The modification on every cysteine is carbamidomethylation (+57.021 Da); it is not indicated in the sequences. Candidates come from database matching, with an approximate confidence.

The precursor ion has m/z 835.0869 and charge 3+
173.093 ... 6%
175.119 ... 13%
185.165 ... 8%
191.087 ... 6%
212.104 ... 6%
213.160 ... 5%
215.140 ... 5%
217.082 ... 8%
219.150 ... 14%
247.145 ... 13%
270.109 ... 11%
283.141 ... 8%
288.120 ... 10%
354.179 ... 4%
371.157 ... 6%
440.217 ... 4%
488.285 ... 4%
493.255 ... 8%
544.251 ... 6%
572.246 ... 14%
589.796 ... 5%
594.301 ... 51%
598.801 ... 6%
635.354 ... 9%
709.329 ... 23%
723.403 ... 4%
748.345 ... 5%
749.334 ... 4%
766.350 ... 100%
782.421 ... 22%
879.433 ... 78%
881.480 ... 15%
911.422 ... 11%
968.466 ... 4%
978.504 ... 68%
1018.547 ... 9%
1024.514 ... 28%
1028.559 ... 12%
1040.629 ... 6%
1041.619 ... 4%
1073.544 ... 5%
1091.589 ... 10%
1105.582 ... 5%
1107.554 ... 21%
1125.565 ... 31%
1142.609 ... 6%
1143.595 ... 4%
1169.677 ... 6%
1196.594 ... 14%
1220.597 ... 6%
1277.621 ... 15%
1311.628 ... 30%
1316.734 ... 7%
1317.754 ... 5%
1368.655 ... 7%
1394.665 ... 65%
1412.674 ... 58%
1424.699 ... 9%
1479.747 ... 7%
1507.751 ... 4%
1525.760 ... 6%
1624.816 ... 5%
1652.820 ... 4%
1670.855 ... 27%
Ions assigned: 173.093 -> int. TA | 175.119 -> y1 | 185.165 -> int. IV-CO | 213.160 -> int. IV | 215.140 -> int. LT | 217.082 -> int. DT | 270.109 -> int. TAD-H2O | 288.120 -> int. TAD | 440.217 -> y8^2 | 493.255 -> y4 | 544.251 -> a5 | 572.246 -> b5 | 589.796 -> b11-H2O^2 | 594.301 -> y5 | 598.801 -> b11^2 | 709.329 -> y6 | 748.345 -> y7-H2O | 766.350 -> y7 | 879.433 -> y8 | 911.422 -> b8 | 978.504 -> y9 | 1024.514 -> b9 | 1091.589 -> y10 | 1107.554 -> b10-H2O | 1125.565 -> b10 | 1196.594 -> b11 | 1311.628 -> b12 | 1394.665 -> b13-H2O | 1412.674 -> b13 | 1479.747 -> y14 | 1507.751 -> b14-H2O | 1525.760 -> b14 | 1624.816 -> b15
Assignment: YAEAHPELLTADTIVIGDTGNFR
Certainty: 99%
Modified residues: none
Formula: C111H171N29O37
Monoisotopic mass: 2502.2391 Da
Cleavages seen: 14 of 22
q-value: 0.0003
Measured neutral mass: 2502.239 Da
Order not fixed by the main ion series: Y1-H5, P6-L8, G20-F22

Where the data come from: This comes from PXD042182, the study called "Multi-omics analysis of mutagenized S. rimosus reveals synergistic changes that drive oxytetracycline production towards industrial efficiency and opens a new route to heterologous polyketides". Sample source (organism): Streptomyces rimosus subsp. rimosus. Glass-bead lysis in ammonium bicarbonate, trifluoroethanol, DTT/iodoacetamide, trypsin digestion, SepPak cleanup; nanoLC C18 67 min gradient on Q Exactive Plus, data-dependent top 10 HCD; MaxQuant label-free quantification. Conditions of this sample: material: cells. Proteins were subjected to digestion with trypsin. Processing: isotope clusters collapsed and converted to charge 1; other peaks left as measured.